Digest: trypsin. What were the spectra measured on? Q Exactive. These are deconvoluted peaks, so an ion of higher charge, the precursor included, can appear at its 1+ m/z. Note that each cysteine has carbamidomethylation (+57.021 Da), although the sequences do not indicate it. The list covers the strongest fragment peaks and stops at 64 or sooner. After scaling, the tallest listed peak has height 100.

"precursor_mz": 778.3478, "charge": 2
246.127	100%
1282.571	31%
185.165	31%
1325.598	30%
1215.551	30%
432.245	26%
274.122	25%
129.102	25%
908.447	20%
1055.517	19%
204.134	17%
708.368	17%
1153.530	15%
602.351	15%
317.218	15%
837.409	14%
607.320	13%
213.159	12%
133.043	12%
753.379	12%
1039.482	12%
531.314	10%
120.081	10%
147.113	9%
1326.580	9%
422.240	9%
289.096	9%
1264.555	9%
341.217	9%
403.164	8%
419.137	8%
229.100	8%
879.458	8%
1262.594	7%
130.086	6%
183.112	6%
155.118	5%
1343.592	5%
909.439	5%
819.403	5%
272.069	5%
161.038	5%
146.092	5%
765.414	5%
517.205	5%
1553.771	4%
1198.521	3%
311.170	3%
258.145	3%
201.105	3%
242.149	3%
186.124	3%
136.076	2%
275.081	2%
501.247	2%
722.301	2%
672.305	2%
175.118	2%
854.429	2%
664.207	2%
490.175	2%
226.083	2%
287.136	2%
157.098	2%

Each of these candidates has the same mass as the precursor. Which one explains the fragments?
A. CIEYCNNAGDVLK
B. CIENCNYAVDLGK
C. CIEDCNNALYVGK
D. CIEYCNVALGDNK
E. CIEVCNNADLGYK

Answer: B (CIENCNYAVDLGK). The number of matched b and y ions is 7 for A, 14 for B, 6 for C, 5 for D and 5 for E.

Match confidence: 99%
Explained peaks: 129.102 (y1-H2O) | 130.086 (y1-NH3) | 133.043 (a1) | 136.076 (immonium Y) | 147.113 (y1) | 186.124 (y2-H2O) | 204.134 (y2) | 246.127 (a2) | 274.122 (b2) | 275.081 (int(NC)) | 317.218 (y3) | 403.164 (b3) | 432.245 (y4) | 517.205 (b4) | 531.314 (y5) | 602.351 (y6) | 765.414 (y7) | 879.458 (y8) | 1039.482 (y9) | 1153.530 (y10) | 1264.555 (y11-H2O) | 1282.571 (y11)